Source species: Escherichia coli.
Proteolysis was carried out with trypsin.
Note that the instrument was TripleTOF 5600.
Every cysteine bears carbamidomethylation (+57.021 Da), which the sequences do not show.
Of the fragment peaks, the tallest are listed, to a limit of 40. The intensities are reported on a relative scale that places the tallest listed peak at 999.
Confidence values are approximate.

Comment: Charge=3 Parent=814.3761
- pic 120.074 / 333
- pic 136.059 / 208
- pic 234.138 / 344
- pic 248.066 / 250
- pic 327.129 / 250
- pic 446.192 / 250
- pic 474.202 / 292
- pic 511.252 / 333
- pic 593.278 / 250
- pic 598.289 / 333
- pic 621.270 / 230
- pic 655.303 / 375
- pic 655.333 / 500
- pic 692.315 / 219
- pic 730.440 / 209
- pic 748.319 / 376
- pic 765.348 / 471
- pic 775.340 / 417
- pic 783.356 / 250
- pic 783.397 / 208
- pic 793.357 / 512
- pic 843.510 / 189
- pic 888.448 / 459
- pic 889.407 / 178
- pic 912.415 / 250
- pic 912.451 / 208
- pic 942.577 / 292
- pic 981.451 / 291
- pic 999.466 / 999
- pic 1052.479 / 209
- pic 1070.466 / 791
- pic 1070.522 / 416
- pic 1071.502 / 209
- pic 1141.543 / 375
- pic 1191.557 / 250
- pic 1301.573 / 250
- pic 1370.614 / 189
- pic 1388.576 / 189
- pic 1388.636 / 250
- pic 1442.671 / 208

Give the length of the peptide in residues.
A total of 22 residues.

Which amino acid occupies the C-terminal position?
It is lysine (K).

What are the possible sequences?
* PDNFFATLFSCAASEQGSNYSK [99%]

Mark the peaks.
y4	511.252
y5	598.289
y6	655.303
y7	783.356
y8	912.415
y10	1070.466
y13	1388.576
b3	327.129
b4	474.202
b5	621.270
b6	692.315
b7	793.357
y7-H2O	765.348
y10-H2O	1052.479
b7-H2O	775.340
b8-NH3	889.407
a5	593.278